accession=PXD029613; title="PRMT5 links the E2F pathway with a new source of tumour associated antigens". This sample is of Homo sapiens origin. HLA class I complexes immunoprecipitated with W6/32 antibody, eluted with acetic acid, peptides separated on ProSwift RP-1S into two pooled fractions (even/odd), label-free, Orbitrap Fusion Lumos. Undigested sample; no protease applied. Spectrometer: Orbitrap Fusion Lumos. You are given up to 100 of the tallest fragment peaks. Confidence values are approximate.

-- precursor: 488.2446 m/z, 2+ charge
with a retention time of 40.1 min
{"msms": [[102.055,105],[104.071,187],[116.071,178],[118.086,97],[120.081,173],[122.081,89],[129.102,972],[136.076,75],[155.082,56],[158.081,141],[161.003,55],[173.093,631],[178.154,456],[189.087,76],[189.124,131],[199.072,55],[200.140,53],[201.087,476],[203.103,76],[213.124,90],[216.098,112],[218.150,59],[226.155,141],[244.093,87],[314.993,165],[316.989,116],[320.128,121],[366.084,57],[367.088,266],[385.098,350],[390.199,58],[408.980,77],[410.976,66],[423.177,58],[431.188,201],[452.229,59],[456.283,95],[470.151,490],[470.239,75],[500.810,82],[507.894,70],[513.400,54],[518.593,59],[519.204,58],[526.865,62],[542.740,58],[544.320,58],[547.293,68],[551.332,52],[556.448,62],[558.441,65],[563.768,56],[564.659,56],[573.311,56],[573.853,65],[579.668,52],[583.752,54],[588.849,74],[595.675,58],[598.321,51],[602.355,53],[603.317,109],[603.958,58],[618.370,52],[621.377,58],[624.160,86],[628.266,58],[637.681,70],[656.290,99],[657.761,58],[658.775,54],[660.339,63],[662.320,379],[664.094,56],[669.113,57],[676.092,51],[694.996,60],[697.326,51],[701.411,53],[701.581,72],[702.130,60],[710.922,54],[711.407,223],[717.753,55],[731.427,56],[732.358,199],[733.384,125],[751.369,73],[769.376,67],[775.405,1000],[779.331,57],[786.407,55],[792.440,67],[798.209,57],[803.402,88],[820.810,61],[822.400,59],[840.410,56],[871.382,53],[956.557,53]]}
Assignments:
m/z 116.071: y1 +P
m/z 173.093: y2 +G
m/z 320.128: y3 +M[Oxidation]
m/z 547.293: y5 +KV
m/z 662.320: y6 +D
m/z 775.405: y7 +L
m/z 201.087: b2 +AE
m/z 803.402: b7
m/z 155.082: y2-H2O
m/z 598.321: y6-CH4SO
m/z 711.407: y7-CH4SO
m/z 456.283: int(LDKV)
m/z 102.055: immonium E
Peptide call: AELDKVM[Oxidation]GP [99%]
Calculated mass: 974.4743 Da | Precursor mass error: +0.4 ppm | Explained intensity: 28% | Bond coverage: 6 of 8 | Observed mass: 974.475 Da